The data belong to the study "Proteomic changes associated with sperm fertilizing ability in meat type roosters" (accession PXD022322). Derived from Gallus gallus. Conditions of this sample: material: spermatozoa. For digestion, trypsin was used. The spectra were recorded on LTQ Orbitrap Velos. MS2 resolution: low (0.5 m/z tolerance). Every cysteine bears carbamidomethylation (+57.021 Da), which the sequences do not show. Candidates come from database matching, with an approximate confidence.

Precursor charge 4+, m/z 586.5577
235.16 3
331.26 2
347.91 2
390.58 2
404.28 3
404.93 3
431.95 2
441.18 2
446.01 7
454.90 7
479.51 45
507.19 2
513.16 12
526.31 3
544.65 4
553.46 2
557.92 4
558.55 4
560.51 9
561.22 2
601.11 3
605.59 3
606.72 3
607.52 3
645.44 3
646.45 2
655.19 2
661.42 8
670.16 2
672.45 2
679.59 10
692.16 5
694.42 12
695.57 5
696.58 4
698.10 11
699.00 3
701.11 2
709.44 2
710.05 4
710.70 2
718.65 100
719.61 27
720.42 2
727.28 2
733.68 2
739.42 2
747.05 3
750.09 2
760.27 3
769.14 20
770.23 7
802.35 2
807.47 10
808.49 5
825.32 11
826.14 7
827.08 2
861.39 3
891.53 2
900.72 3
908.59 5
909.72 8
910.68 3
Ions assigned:
718.65 → y12++
479.51 → y12+++
769.14 → y13++
513.16 → y13+++
909.72 → y16++
235.16 → b2+
526.31 → b4+
694.42 → b6+
807.47 → b7+
908.59 → b8+
679.59 → y6-NH3+
698.10 → y18-H2O+++ or y18-NH3+++
825.32 → y7+ or y14++
695.57 → b6+ M+1
Ranking:
- PHQYPALTPEQKQELHDIAK, 0.99
PTMs: none
Calculated monoisotopic mass: 2342.2019 Da
Error: -0.1 ppm
Explained intensity: 58%
Bond coverage: 5 of 19
Measured neutral mass: 2342.202 Da